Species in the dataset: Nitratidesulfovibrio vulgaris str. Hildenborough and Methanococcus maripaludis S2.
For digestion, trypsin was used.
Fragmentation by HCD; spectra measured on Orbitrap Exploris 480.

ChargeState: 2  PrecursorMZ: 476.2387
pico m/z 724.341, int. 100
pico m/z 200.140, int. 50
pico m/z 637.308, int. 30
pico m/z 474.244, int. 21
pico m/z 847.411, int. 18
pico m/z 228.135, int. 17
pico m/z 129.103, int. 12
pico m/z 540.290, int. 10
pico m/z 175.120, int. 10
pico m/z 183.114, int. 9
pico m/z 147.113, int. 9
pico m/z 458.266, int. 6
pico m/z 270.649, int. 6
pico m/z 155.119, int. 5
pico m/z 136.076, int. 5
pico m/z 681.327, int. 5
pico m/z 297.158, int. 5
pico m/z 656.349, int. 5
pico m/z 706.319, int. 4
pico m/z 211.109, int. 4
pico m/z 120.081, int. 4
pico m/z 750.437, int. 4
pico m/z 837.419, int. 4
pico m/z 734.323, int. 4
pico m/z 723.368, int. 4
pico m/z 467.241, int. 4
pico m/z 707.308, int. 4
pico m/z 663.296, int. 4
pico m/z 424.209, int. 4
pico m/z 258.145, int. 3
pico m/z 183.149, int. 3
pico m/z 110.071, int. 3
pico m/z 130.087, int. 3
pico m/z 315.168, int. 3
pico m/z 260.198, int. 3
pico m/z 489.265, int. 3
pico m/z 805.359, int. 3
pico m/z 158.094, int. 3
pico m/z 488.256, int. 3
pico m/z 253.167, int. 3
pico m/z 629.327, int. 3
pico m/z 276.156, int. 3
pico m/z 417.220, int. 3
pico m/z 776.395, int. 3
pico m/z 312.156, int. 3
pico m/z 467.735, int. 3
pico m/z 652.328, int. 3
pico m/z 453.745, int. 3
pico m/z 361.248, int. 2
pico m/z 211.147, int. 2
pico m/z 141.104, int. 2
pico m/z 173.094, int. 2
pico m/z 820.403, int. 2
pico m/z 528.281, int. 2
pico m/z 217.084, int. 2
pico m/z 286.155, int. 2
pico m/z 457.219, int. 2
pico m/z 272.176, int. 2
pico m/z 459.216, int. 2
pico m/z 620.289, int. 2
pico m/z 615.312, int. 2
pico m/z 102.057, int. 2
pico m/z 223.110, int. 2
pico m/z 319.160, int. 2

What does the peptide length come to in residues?
Peptide length = 8 residues.

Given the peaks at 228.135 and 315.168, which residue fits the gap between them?
With a residue mass of 87.032, serine (S) matches the gap of 87.033.

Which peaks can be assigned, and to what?
175.12: y_1 +R
417.22: y_3 +NQ
474.24: y_4 +G
637.31: y_5 +Y
319.16: y_5++
724.34: y_6 +S
837.42: y_7 +L
228.14: b_2 +NL
315.17: b_3 +S
158.09: y_1-NH3
286.16: y_2-NH3
457.22: y_4-NH3
707.31: y_6-NH3
820.40: y_7-NH3
211.11: b_2-NH3
297.16: b_3-H2O
200.14: a_2
136.08: immonium Y

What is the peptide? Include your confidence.
NLSYGNQR [0.99]